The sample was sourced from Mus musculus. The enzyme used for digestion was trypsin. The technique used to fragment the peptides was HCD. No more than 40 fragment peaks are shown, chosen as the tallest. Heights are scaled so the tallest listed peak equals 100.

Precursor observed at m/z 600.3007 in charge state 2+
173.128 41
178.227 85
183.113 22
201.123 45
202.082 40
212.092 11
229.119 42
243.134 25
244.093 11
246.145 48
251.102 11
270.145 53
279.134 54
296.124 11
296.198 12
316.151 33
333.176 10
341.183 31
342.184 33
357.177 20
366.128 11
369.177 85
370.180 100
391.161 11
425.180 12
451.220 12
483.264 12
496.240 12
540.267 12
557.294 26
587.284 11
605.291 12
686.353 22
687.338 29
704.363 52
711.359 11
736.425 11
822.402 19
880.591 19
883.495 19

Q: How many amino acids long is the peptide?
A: 10 residues in total.

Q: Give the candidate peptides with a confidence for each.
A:
1. VTLENFYSNL (confidence 99%)

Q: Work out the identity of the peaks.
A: 246.15 is y_2; 333.18 is y_3; 496.24 is y_4; 201.12 is b_2; 557.29 is b_5; 704.36 is b_6; 229.12 is y_2-NH3; 316.15 is y_3-NH3; 183.11 is b_2-H2O; 296.20 is b_3-H2O; 540.27 is b_5-NH3; 686.35 is b_6-H2O; 687.34 is b_6-NH3; 173.13 is a_2; 357.18 is internal LEN; 391.16 is internal ENF; 425.18 is internal NFY

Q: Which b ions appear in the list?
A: b2, b5 and b6.